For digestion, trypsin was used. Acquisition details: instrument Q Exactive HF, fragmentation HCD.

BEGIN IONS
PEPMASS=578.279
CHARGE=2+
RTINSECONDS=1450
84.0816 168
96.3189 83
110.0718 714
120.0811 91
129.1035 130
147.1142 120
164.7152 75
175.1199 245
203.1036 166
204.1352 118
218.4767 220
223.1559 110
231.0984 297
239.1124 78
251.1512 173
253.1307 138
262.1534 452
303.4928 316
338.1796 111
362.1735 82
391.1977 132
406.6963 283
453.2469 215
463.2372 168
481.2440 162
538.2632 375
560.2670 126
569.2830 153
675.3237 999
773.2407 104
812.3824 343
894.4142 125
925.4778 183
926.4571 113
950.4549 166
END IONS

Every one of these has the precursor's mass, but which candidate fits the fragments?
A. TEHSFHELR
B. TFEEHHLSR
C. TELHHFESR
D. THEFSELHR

(C)
Totals of matched b and y ions: 4 for A, 3 for B, 12 for C and 2 for D.

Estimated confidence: confident
Fragment matches: y5+ (675.3237), immonium H (110.0718), y2+ (262.1534), y4+ (538.2632), y6+ (812.3824), b2+ (231.0984), y6++ (406.6963), y1+ (175.1199), a4+ (453.2469), y7+ (925.4778), internal-LH (251.1512), y7++ (463.2372), a2+ (203.1036), b4+ (481.2440), precursor-H2O++ (569.2830), y3+ (391.1977), b7+ (894.4142), internal-LH-CO (223.1559), immonium F (120.0811)